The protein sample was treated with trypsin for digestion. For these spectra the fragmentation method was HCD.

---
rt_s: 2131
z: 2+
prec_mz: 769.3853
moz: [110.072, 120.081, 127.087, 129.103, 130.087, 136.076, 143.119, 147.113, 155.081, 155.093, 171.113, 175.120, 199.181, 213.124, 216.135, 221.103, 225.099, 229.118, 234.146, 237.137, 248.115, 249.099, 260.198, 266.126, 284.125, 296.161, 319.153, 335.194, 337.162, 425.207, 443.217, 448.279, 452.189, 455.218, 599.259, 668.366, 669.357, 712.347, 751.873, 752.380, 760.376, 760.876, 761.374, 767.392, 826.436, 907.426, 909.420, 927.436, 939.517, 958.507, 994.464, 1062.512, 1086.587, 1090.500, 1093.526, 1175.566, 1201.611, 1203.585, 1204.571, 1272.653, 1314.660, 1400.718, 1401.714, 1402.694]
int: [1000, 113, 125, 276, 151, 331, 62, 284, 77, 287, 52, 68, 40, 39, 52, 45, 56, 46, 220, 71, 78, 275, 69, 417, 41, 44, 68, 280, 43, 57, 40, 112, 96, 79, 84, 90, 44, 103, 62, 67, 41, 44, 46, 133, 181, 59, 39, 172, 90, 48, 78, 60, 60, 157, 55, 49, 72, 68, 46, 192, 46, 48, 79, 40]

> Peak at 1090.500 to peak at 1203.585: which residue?
The separation is 113.085, consistent with leucine or isoleucine (L/I) at residue mass 113.084.

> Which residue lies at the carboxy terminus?
Lysine (K)

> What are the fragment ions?
Imm-H = 110.072, Imm-F = 120.081, y1-H2O = 129.103, y1-NH3 = 130.087, Imm-Y = 136.076, y1 = 147.113, y2-H2O = 216.135, y2 = 234.146, b2-H2O = 248.115, b2-NH3 = 249.099, b2 = 266.126, y3 = 335.194, y4 = 448.279, b9-H2O++ = 455.218, y6 = 668.366, y7-NH3 = 752.380, precursor-NH3++ = 760.876, precursor-NH3++ isotope = 761.374, b9-H2O = 909.420, b9 = 927.436, a10 = 1062.512, b10 = 1090.500, b11 = 1203.585, y12 = 1272.653, y13 = 1400.718, y13 isotope = 1401.714

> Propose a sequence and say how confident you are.
HQGDFLATGYITSK
Conf.: 99%

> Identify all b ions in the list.
b2, b9, b10 and b11.

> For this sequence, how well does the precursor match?
From the calculated m/z, 769.3859, an error of -0.8 ppm follows.

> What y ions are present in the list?
y1, y2, y3, y4, y6, y12 and y13.

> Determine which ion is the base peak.
The signal at m/z 110.072 corresponds to Imm-H, namely the immonium ion of histidine.